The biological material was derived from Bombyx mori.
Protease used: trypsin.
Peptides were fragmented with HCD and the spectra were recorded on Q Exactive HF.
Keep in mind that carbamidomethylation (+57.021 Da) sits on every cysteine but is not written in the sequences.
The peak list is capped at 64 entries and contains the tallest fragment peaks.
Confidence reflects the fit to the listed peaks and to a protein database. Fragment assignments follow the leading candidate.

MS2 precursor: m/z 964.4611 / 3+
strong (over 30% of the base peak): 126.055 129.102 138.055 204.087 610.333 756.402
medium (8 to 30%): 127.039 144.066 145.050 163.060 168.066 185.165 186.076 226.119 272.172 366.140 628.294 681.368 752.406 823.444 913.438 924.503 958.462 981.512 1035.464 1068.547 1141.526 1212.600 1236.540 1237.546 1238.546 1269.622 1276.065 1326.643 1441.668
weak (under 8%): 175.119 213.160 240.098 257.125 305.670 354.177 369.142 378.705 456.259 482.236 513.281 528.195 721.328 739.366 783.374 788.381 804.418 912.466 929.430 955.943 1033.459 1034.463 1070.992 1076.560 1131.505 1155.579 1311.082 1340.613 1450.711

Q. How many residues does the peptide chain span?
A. Peptide length = 31 residues.

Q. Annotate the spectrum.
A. y1 = 175.12 | y2 = 272.17 | y4 = 456.26 | y5 = 513.28 | y6 = 610.33 | y6^2 = 305.67 | y7 = 681.37 | y8 = 752.41 | y9 = 823.44 | y11 = 981.51 | y12 = 1068.55 | y13 = 1155.58 | y14 = 1212.60 | y15 = 1269.62 | y16 = 1326.64 | y17 = 1441.67 | y28^2 = 1276.07 | b2 = 213.16 | b14 = 1450.71 | b15^2 = 783.37 | b20^2 = 955.94 | b25^2 = 1141.53 | a2 = 185.17 | precursor-H2O^3 = 958.46 | int. APG = 226.12

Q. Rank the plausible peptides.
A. LVKPSGPNNNNSNNN[+0.9840]GGGSSGTAAAPGPSPR
Assignment confidence: 95%

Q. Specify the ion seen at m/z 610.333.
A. m/z 610.333 = y6; the last 6 residues (PGPSPR), charge 1+.

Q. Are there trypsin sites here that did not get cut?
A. There are none.

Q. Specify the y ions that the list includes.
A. y1, y2, y4, y5, y6, y7, y8, y9, y11, y12, y13, y14, y15, y16, y17 and y28.